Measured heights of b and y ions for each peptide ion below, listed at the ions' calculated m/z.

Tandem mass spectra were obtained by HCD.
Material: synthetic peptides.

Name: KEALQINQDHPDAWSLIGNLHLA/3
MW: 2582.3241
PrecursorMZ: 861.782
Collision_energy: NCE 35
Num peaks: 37
203.139 123 y2+
258.145 259 b2+
329.182 234 b3+
340.198 999 y3+
453.282 99 y4+
463.259 25 b8++
567.325 86 y5+
570.325 148 b5+
589.302 173 b10++
624.346 358 y6+
683.409 160 b6+
695.341 271 b12++
730.860 148 b13++
737.430 123 y7+
772.404 37 y14++
797.452 49 b7+
823.900 111 b14++
850.515 49 y8+
867.416 247 b15++
893.947 25 y16++
923.958 284 b16++
925.510 37 b8+
937.547 123 y9+
950.969 49 y17++
980.500 123 b17++
1007.511 62 y18++
1009.010 136 b18++
1040.537 210 b9+
1066.032 222 b19++
1071.540 25 y19++
1122.574 136 b20++
1128.082 25 y20++
1163.601 49 y21++
1177.596 185 b10+
1194.663 49 y11+
1228.122 25 y22++
1406.743 37 y13+

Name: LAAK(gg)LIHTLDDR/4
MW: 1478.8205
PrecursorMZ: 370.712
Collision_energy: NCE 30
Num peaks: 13
175.119 460 y1+
185.128 260 b2+
290.146 999 y2+
378.685 450 y6++
405.173 250 y3+
435.227 180 y7++
491.769 290 y8++
518.257 300 y4+
612.838 120 y9++
619.305 829 y5+
756.363 589 y6+
869.448 240 y7+
982.532 160 y8+

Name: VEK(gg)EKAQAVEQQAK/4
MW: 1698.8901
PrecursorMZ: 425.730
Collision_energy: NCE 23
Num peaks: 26
147.113 30 y1+
218.150 50 y2+
229.118 150 b2+
237.637 10 y4++
302.158 30 y5++
309.835 30 b7+++
333.514 70 b8+++
346.208 60 y3+
351.693 30 y6++
366.536 10 b9+++
409.551 10 b10+++
452.237 10 b11+++
464.248 160 b7++
471.256 70 b3+
474.267 200 y4+
491.267 160 y12+++
499.767 999 b8++
534.281 20 y13+++
549.301 160 b9++
600.299 30 b4+
603.310 749 y5+
613.822 60 b10++
677.852 20 b11++
702.378 40 y6+
799.431 20 b6+
998.527 20 b8+

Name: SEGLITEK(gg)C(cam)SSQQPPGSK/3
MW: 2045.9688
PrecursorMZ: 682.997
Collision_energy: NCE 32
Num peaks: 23
147.113 30 y1+
217.082 300 b2+
234.145 30 y2+
274.103 440 b3+
291.166 50 y3+
387.187 160 b4+
388.219 200 y4+
485.272 999 y5+
500.271 30 b5+
538.245 10 y10++
613.330 60 y6+
659.314 130 y11++
723.836 30 y12++
741.389 40 y7+
774.360 130 y13++
828.421 100 y8+
830.902 80 y14++
907.423 20 b16++
915.453 140 y9+
915.954 40 y16++
1075.484 190 y10+
1317.622 40 y11+
1547.712 30 y13+

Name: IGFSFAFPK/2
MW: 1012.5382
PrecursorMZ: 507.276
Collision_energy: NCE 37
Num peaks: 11
147.113 140 y1+
171.113 170 b2+
244.166 999 y2+
318.181 30 b3+
391.234 310 y3+
405.213 20 b4+
462.271 130 y4+
609.340 130 y5+
696.372 210 y6+
843.440 70 y7+
900.461 300 y8+

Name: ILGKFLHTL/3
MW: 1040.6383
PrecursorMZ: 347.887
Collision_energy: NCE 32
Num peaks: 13
132.102 322 y1+
227.175 51 b2+
233.150 559 y2+
370.208 999 y3+
379.732 68 y6++
408.242 169 y7++
455.779 85 b8++
464.784 51 y8++
483.293 220 y4+
559.360 203 b5+
630.361 423 y5+
758.456 85 y6+
815.477 390 y7+

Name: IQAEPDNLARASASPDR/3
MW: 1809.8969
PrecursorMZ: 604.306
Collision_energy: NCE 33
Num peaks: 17
175.119 110 y1+
242.150 180 b2+
313.187 60 b3+
387.199 20 y3+
442.230 10 b4+
465.741 20 y9++
474.231 10 y4+
522.283 20 y10++
545.268 10 y5+
579.305 220 y11++
632.300 10 y6+
636.818 30 y12++
685.345 659 y13++
703.337 20 y7+
749.866 150 y14++
785.384 999 y15++
849.414 90 y16++

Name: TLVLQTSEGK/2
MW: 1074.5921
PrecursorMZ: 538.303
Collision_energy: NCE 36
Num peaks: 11
147.113 40 y1+
204.134 190 y2+
215.139 999 b2+
314.207 190 b3+
333.177 80 y3+
420.209 220 y4+
521.257 410 y5+
649.315 300 y6+
762.399 609 y7+
861.468 619 y8+
974.552 20 y9+

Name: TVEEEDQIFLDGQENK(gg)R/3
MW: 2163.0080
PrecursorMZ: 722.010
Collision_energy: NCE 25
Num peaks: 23
175.119 210 y1+
201.123 579 b2+
330.166 120 b3+
417.257 90 y2+
423.215 80 y6++
531.300 80 y3+
537.270 70 y8++
610.805 180 y9++
660.342 260 y4+
667.347 100 y10++
731.376 110 y11++
788.401 70 y5+
788.889 140 y12++
831.337 80 b7+
845.422 430 y6+
853.411 140 y13++
917.932 230 y14++
944.421 130 b8+
960.449 519 y7+
982.453 999 y15++
1073.533 340 y8+
1220.602 370 y9+
1333.686 80 y10+